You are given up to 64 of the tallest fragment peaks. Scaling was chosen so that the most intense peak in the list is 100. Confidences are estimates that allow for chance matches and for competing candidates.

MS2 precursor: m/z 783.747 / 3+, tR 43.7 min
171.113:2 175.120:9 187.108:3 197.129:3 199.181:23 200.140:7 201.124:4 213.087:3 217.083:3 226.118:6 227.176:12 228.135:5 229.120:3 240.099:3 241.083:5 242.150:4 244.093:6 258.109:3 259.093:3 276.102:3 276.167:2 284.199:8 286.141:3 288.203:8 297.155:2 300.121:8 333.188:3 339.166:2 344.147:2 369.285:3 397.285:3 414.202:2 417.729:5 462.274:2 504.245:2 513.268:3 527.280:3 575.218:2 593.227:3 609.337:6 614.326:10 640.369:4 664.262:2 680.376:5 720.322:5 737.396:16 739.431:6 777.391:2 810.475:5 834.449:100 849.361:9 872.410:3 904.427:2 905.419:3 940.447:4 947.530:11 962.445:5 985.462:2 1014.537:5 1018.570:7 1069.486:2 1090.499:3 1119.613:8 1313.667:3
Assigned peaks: {"175.120": "y1 +R", "276.167": "y2 +T", "462.274": "y3 +K(+58.01)", "609.337": "y4 +F", "680.376": "y5 +A", "737.396": "y6 +G", "834.449": "y7 +P", "417.729": "y7++", "947.530": "y8 +L", "1018.570": "y9 +A", "1119.613": "y10 +T", "227.176": "b2 +II", "284.199": "b3 +G", "397.285": "b4 +L", "640.369": "b6 +DQ", "739.431": "b7 +V", "810.475": "b8 +A", "1014.537": "b10 +GM(+15.99)", "199.181": "a2", "369.285": "a4", "171.113": "int IG", "200.140": "int QV-CO", "201.124": "int LD-CO", "217.083": "int SE", "226.118": "int PGA", "228.135": "int QV", "229.120": "int LD", "244.093": "int DQ", "276.102": "int AGM(+15.99)", "286.141": "int GLD", "414.202": "int GLDQ"}
Leading candidate: IIGLDQVAGM(+15.99)SETALPGAFK(+58.01)TR (0.75)

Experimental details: Species sampled: Homo sapiens. Sample conditions: material: primary hepatic stellate cells; treatment: vehicle (PBS); time: 1 h; extract: anti-His tag co-immunoprecipitation. Proteins were subjected to digestion with trypsin. The mass spectrometer used was Orbitrap Fusion, with HCD as the fragmentation method.